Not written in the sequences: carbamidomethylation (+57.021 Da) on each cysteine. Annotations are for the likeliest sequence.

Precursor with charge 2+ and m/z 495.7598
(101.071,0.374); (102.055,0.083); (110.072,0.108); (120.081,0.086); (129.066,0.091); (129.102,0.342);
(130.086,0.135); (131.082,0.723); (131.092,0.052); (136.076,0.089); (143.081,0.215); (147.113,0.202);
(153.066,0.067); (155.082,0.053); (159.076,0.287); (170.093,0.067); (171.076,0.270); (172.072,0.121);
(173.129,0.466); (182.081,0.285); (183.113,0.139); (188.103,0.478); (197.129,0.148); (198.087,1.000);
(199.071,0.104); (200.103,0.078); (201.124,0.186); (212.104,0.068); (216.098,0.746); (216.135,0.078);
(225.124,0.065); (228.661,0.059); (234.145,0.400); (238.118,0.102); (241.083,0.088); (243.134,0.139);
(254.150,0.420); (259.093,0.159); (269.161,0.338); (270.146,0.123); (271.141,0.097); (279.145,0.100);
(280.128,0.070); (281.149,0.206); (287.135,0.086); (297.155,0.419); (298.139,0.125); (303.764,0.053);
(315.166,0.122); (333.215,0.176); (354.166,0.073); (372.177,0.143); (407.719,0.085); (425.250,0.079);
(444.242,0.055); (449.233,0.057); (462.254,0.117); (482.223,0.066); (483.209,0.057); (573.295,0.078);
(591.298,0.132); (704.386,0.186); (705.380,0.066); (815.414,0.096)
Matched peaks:
ion	m/z
y1+ +K	147.113
y2+ +S	234.145
y3+ +V	333.215
y4+ +E	462.254
y5+ +E	591.298
y6+ +L	704.386
b2+ +SA	159.076
b3+ +Q	287.135
y1-H2O+	129.102
y1-NH3+	130.086
y2-H2O+	216.135
y4-H2O+	444.242
y7-NH3+	815.414
y7-H2O++	407.719
a2+	131.082
int. LEE-H2O	354.166
int. LEE	372.177
immonium Q	101.071
immonium E	102.055
Matches:
* SAQLEEVSK | very high, 99%
PTMs: none | Molecular formula: C41H71N11O17 | Calculated mass: 989.5029 Da | Backbone bonds with an ion: 7 of 8 | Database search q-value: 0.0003 | From protein: GH07286p (Dmel\CG13850, Q9VD14) | Residues: 332-340 | Species: Drosophila melanogaster | Observed mass: 989.505 Da

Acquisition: This sample is of Drosophila melanogaster origin. The sample: extract: affinity pull-down. Digestion of the proteins employed trypsin. Precursors were fragmented using HCD; instrument: Q Exactive.